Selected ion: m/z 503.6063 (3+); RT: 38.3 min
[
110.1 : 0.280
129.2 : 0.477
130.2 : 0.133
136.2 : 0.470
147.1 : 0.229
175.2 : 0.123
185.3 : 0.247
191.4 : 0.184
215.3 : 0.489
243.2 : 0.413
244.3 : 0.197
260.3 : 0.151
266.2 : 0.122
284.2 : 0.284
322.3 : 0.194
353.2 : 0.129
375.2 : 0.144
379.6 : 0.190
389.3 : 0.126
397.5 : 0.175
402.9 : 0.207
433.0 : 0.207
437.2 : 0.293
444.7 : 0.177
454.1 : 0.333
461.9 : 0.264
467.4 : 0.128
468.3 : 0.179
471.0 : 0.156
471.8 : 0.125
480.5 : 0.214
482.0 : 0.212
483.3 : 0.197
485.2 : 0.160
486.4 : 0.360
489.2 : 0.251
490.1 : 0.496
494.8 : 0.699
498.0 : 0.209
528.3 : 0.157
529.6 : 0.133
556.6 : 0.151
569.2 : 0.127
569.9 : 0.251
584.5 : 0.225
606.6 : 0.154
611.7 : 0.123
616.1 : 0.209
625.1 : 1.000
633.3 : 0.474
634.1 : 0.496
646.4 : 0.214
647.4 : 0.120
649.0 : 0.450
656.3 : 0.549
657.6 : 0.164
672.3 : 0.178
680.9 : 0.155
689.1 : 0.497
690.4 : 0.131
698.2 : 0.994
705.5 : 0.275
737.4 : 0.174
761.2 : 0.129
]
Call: SLDESALC(+57.02)IFILK
Confidence: 70%
Not ruled out: FLEVM(+15.99)QEKVELK, 10%
Peak assignments, assuming the first:
129.2 y1-H2O
147.1 y1
260.3 y2
397.5 y6²⁺
454.1 y7²⁺
486.4 b9-H2O²⁺
625.1 b11²⁺
633.3 y5

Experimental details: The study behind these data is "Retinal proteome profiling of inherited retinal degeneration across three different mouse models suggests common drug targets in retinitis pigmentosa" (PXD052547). The sample is from Mus musculus. Sample details: material: retina; genotype: RhoP23H/WT heterozygous; health: retinitis pigmentosa model (autosomal dominant). Peptides were produced with trypsin as the protease. Spectra were recorded on Orbitrap Fusion Lumos using HCD fragmentation. MS2 resolution: low (0.5 m/z tolerance).